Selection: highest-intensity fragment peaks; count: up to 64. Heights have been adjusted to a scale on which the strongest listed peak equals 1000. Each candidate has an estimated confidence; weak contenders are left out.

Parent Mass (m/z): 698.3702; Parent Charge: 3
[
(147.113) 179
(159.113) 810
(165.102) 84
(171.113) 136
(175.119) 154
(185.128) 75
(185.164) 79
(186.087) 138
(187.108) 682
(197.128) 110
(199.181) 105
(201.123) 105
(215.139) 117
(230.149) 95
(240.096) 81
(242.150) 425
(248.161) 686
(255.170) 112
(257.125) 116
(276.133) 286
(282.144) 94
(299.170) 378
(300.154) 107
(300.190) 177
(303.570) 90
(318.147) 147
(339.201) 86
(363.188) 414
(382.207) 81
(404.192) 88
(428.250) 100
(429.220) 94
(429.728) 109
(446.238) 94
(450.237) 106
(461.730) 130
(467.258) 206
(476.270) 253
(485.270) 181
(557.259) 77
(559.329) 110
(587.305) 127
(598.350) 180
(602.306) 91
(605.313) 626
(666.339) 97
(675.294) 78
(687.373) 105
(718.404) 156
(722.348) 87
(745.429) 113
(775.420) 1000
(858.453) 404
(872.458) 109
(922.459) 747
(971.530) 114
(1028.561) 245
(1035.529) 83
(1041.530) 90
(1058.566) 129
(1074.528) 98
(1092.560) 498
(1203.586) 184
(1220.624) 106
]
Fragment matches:
* 147.113 = y1
* 159.113 = a2
* 171.113 = int(GL)
* 186.087 = int(QG)
* 187.108 = b2
* 230.149 = y2-H2O
* 242.150 = int(IQ)
* 248.161 = y2
* 257.125 = int(QQ)
* 276.133 = int(FQ)
* 282.144 = int(GIE-H2O)
* 299.170 = int(IQG)
* 300.154 = int(GIE)
* 300.190 = b3
* 318.147 = int(GLM[+15.9949])
* 363.188 = y3
* 404.192 = int(FQQ)
* 428.250 = b4
* 446.238 = int(QGLF)
* 461.730 = y8 2+
* 467.258 = b5-H2O
* 476.270 = y4
* 485.270 = b5
* 587.305 = y5-H2O
* 598.350 = b6
* 602.306 = y11-NH3 2+
* 605.313 = y5
* 666.339 = y12-NH3 2+
* 718.404 = y6
* 745.429 = b7
* 775.420 = y7
* 858.453 = y8-CH4SO
* 922.459 = y8
* 1028.561 = y10-CH4SO
* 1035.529 = y9
* 1041.530 = b10-NH3
* 1058.566 = b10
* 1092.560 = y10
* 1203.586 = y11-NH3
* 1220.624 = y11
Possible identities: {"SVIQGLFQQGLM[+15.9949]GIEIDTK": "very high, 99%"}
Calculated mass: 2092.0874 Da
Precursor error: +0.6 ppm
From protein: Short/branched chain specific acyl-CoA dehydrogenase, mitochondrial (ACADSB, Q5EAD4)
Location: 92-110
Taxon: Bos taurus

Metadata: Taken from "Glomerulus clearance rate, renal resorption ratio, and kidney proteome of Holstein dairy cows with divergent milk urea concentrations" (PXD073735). The analysed material came from Bos taurus. Experimental condition: strain: German Holstein; material: kidney cortex and medulla; medium: total mixed ration, 15% crude protein. The protease used was trypsin. MS instrument: Q Exactive HF.